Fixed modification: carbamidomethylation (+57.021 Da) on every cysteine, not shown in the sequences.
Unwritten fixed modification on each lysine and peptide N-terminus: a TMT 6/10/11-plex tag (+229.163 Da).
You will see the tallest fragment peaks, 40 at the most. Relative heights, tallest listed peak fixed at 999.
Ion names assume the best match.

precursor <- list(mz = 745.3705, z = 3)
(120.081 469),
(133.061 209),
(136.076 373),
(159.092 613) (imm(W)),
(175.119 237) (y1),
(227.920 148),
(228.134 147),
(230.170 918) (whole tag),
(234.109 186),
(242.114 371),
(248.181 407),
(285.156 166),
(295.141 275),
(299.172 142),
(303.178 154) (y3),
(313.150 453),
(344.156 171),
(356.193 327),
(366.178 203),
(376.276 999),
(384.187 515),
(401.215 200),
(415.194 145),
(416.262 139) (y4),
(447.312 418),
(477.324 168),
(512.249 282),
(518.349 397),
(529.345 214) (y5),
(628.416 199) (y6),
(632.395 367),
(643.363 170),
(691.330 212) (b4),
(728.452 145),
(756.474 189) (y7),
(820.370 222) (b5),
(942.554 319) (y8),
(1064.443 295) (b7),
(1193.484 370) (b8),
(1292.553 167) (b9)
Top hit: MNSEEEDEVWQVIIGAR
Chance of being right: 99%
Modifications: only the fixed ones
Formula: C93[13C]4H153N24[15N]O33S
Theoretical neutral mass: 2233.0888 Da
Precursor mass error: +0.4 ppm
Protein match: Diablo IAP-binding mitochondrial protein (DIABLO, Q9NR28)
Measured neutral mass: 2233.090 Da
Order not fixed by the main ion series: M1-E4, E6-D7, G15-A16

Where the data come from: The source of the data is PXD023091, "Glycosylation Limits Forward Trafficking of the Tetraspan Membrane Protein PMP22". The biological material was derived from Homo sapiens. Conditions of this sample: strain: HEK293; material: cell lysate; treatment: anti-myc co-immunoprecipitation (PMP22 bait); extract: anti-myc immunoprecipitate; method: TMT 6-plex, MudPIT LC-MS/MS. Digestion enzyme: trypsin. Fragmentation | HCD.